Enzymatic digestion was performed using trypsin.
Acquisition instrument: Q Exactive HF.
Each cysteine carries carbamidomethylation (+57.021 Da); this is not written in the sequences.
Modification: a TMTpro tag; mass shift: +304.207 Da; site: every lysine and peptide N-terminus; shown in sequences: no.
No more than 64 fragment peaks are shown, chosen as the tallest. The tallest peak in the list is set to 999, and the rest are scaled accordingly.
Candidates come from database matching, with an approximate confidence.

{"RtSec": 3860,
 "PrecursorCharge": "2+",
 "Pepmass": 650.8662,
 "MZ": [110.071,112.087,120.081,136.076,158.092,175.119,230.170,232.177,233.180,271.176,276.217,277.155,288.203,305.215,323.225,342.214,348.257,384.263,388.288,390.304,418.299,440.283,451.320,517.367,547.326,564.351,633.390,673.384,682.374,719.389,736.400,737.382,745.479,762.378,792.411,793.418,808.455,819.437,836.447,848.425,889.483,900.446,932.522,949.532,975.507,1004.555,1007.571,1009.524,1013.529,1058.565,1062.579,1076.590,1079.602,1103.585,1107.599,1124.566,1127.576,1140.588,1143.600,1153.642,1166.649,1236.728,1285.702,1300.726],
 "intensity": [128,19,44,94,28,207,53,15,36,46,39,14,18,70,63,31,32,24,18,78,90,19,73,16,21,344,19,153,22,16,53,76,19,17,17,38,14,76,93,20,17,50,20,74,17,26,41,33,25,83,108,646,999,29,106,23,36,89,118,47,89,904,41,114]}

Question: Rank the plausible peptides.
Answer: LM(+15.99)GDYLLR [confident]

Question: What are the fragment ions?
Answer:
| m/z | ion |
|---|---|
| 175.119 | y1+ |
| 288.203 | y2+ |
| 564.351 | y4+ |
| 736.400 | y6+ |
| 418.299 | b1+ |
| 737.382 | b4+ |
| 900.446 | b5+ |
| 1013.529 | b6+ |
| 158.092 | y1-NH3+ |
| 271.176 | y2-NH3+ |
| 384.263 | y3-NH3+ |
| 819.437 | y7-CH4SO+ |
| 547.326 | b2-H2O+ |
| 673.384 | b4-CH4SO+ |
| 836.447 | b5-CH4SO+ |
| 949.532 | b6-CH4SO+ |
| 390.304 | a1+ |
| 1300.726 | prec+ |
| 112.087 | immonium R-NH3 |
| 136.076 | immonium Y |
| 305.215 | tag ion |

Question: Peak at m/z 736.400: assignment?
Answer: That peak, m/z 736.400, is y6+: the last 6 residues (GDYLLR), charge 1+.